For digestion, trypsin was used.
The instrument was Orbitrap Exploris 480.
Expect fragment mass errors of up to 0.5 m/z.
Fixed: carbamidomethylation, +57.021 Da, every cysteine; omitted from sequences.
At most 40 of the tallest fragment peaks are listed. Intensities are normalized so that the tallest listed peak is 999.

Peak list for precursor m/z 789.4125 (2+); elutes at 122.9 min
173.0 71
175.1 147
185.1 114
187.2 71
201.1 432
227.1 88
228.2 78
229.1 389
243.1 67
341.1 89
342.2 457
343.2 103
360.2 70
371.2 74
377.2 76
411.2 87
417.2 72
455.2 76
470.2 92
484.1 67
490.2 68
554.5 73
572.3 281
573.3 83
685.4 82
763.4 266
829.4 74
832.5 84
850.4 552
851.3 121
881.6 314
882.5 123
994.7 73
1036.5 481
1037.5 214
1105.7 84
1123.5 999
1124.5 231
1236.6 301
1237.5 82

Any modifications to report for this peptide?
Modifications to report: none.

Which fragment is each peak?
m/z 175.1: y1
m/z 377.2: y3
m/z 490.2: y4
m/z 763.4: y7
m/z 850.4: y8
m/z 1036.5: y9
m/z 1123.5: y10
m/z 1236.6: y11
m/z 229.1: b2
m/z 342.2: b3
m/z 455.2: b4
m/z 360.2: y3-NH3
m/z 572.3: y5-NH3
m/z 832.5: y8-H2O
m/z 201.1: a2
m/z 573.3: y5-NH3 isotope
m/z 851.3: y8 isotope
m/z 1037.5: y9 isotope
m/z 1124.5: y10 isotope
m/z 1237.5: y11 isotope

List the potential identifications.
1. DILLSWSSSVLSDR (0.99)

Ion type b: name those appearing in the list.
b2, b3 and b4.